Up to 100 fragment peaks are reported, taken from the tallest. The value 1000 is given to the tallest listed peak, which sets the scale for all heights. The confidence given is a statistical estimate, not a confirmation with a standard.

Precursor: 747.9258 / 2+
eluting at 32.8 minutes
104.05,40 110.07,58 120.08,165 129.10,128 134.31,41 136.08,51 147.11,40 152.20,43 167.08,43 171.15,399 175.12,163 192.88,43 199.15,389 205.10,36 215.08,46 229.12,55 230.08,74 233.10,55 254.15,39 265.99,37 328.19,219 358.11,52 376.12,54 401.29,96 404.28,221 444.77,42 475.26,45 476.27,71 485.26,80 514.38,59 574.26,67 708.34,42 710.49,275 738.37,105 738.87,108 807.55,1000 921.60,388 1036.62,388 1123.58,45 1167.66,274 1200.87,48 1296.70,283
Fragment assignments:
ion	m/z
y1	175.12
y3	401.29
y4	514.38
y6	710.49
y7	807.55
y7++	404.28
y8	921.60
y9	1036.62
y10	1167.66
y11	1296.70
b2	199.15
b3	328.19
b5	574.26
a2	171.15
internal-VE	229.12
internal-DN	230.08
internal-EMD-H2O	358.11
internal-EMD	376.12
imm. M	104.05
First choice: VVEMDNPPVILLR (prob. 0.99)
PTMs: none
Calculated monoisotopic mass: 1493.8276 Da
Precursor error: +6.3 ppm
Share of listed intensity explained: 76%
Bonds covered: 9 of 12
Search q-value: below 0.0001
Protein match: Serine/threonine protein phosphatase (C3Y92_18635, A0A4P6HQS0)
Protein positions: 109-121
Precursor neutral mass: 1493.837 Da
Stretches of unproven order: P8-V9

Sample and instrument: Recorded for this sample: material: cells; genotype: wild type; treatment: electron donor: ethanol; dose: 20 mM; medium: sulfate basal medium with cobalt and vitamin B12; time: mid-exponential phase. Peptides were generated by digestion with trypsin. MS2 spectra: HCD, acquired on Orbitrap Exploris 480.